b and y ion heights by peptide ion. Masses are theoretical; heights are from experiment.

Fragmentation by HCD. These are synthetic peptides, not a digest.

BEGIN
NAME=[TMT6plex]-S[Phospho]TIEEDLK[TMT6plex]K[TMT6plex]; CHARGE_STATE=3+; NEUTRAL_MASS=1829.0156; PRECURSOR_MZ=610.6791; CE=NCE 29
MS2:
367.270 / 3 (y2++)
376.276 / 10 (y1)
397.169 / 14 (b1)
423.812 / 100 (y3++)
481.326 / 12 (y4++)
498.216 / 1 (b2)
545.847 / 17 (y5++)
666.911 / 10 (y7++)
717.434 / 26 (y8++)
727.881 / 3 (b8++)
740.343 / 4 (b4)
869.385 / 3 (b5)
984.412 / 13 (b6)
END

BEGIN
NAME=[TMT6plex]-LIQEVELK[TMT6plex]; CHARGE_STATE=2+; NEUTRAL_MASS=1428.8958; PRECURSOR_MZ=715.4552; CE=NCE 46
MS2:
343.254 / 100 (b1)
376.276 / 53 (y1)
456.338 / 43 (b2)
489.360 / 26 (y2)
584.397 / 24 (b3)
618.402 / 16 (y3)
713.440 / 42 (b4)
717.471 / 10 (y4)
812.508 / 10 (b5)
846.513 / 4 (y5)
941.551 / 10 (b6)
END

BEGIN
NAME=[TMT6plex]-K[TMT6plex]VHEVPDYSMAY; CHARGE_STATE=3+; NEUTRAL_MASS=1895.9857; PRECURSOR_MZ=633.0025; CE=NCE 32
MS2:
182.081 / 34 (y1)
253.118 / 20 (y2)
412.281 / 5 (b3++)
476.803 / 35 (b4++)
526.337 / 100 (b5++)
574.863 / 4 (b6++)
587.428 / 3 (b1)
632.377 / 84 (b7++)
686.497 / 3 (b2)
713.908 / 42 (b8++)
757.424 / 95 (b9++)
822.945 / 16 (b10++)
858.463 / 8 (b11++)
952.598 / 8 (b4)
1051.666 / 15 (b5)
END

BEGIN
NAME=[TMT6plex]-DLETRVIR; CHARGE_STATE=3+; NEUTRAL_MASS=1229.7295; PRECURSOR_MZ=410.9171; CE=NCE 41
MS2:
175.119 / 60 (y1)
272.190 / 4 (y4++)
288.203 / 20 (y2)
322.714 / 42 (y5++)
345.197 / 100 (b1)
387.271 / 33 (y3)
422.740 / 21 (b5++)
443.777 / 19 (y7++)
458.281 / 45 (b2)
472.274 / 2 (b6++)
587.324 / 24 (b3)
688.371 / 5 (b4)
END

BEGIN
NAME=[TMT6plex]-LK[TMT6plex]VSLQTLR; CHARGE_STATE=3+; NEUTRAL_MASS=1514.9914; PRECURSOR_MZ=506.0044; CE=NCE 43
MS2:
175.119 / 100 (y1)
288.203 / 11 (y2)
343.254 / 21 (b1)
350.760 / 26 (b2++)
359.216 / 2 (y6++)
389.251 / 9 (y3)
400.294 / 21 (b3++)
443.810 / 76 (b4++)
500.352 / 52 (b5++)
517.309 / 8 (y4)
564.381 / 56 (b6++)
587.379 / 17 (y8++)
614.905 / 15 (b7++)
630.393 / 6 (y5)
671.447 / 8 (b8++)
700.512 / 2 (b2)
717.425 / 19 (y6)
816.494 / 12 (y7)
886.613 / 3 (b4)
999.697 / 3 (b5)
1173.752 / 1 (y8)
END

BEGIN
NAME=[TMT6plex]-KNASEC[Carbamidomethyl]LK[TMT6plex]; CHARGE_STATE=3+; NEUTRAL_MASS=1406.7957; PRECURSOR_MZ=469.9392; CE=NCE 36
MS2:
236.658 / 4 (b2++)
272.176 / 5 (b3++)
325.199 / 4 (y3++)
376.276 / 100 (y1)
472.308 / 45 (b2)
489.360 / 50 (y2)
543.345 / 24 (b3)
630.377 / 12 (b4)
649.390 / 36 (y3)
759.420 / 11 (b5)
778.433 / 13 (y4)
865.465 / 4 (y5)
919.451 / 2 (b6)
END

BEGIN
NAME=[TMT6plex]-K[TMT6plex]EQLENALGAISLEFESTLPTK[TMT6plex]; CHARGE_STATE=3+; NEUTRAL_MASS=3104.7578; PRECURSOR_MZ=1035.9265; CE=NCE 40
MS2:
287.692 / 2 (y3++)
358.739 / 5 (b2++)
376.276 / 26 (y1)
422.768 / 9 (b3++)
477.323 / 9 (y2)
479.310 / 7 (b4++)
543.832 / 25 (b5++)
574.376 / 100 (y3)
587.428 / 4 (b1)
600.853 / 70 (b6++)
636.372 / 82 (b7++)
687.460 / 15 (y4)
692.914 / 35 (b8++)
716.471 / 6 (b2)
721.424 / 80 (b9++)
756.943 / 45 (b10++)
788.508 / 6 (y5)
813.485 / 10 (b11++)
844.529 / 7 (b3)
857.001 / 8 (b12++)
875.540 / 13 (y6)
957.613 / 7 (b4)
978.064 / 3 (b14++)
1004.583 / 7 (y7)
1086.656 / 9 (b5)
1151.651 / 6 (y8)
1200.699 / 13 (b6)
1271.736 / 10 (b7)
1280.694 / 4 (y9)
1384.820 / 5 (b8)
1393.778 / 1 (y10)
1441.842 / 5 (b9)
1480.810 / 2 (y11)
1512.879 / 5 (b10)
1625.963 / 1 (b11)
END

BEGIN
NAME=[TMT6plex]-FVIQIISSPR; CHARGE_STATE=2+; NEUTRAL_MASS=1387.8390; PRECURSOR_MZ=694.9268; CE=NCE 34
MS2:
175.119 / 24 (y1)
272.172 / 31 (y2)
377.239 / 100 (b1)
446.236 / 15 (y4)
476.307 / 81 (b2)
559.320 / 20 (y5)
589.391 / 49 (b3)
672.404 / 33 (y6)
717.450 / 76 (b4)
800.462 / 41 (y7)
830.534 / 54 (b5)
913.547 / 57 (y8)
943.618 / 33 (b6)
1012.615 / 58 (y9)
1030.650 / 17 (b7)
1117.682 / 6 (b8)
1214.735 / 5 (b9)
END

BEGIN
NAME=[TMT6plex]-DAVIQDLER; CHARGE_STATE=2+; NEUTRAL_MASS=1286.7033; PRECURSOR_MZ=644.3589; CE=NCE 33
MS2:
175.119 / 60 (y1)
304.162 / 4 (y2)
345.197 / 31 (b1)
416.234 / 25 (b2)
417.246 / 85 (y3)
515.303 / 50 (b3)
628.387 / 40 (b4)
660.331 / 3 (y5)
756.445 / 15 (b5)
773.415 / 13 (y6)
871.472 / 100 (b6)
872.484 / 24 (y7)
943.521 / 33 (y8)
984.556 / 13 (b7)
1113.599 / 24 (b8)
END

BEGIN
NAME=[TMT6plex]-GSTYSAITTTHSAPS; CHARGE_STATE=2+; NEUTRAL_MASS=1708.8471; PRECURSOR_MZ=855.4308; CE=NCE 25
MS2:
203.103 / 6 (y2)
498.231 / 10 (y5)
599.278 / 4 (y6)
638.335 / 2 (b4)
675.349 / 17 (b11++)
718.865 / 52 (b12++)
754.383 / 100 (b13++)
796.404 / 4 (b6)
802.910 / 4 (b14++)
909.488 / 6 (b7)
1010.536 / 2 (b8)
1111.583 / 3 (b9)
1212.631 / 5 (b10)
END

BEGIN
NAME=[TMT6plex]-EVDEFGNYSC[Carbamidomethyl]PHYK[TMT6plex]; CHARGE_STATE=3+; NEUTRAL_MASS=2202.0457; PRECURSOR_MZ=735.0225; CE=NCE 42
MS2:
338.703 / 32 (y3++)
359.213 / 36 (b1)
376.276 / 63 (y1)
387.229 / 6 (y4++)
458.281 / 19 (b2)
510.760 / 1 (y6++)
539.339 / 100 (y2)
573.308 / 71 (b3)
676.398 / 26 (y3)
702.351 / 73 (b4)
773.451 / 25 (y4)
849.419 / 16 (b5)
906.441 / 25 (b6)
933.481 / 1 (y5)
1020.484 / 34 (b7)
1183.547 / 3 (b8)
1270.579 / 2 (b9)
END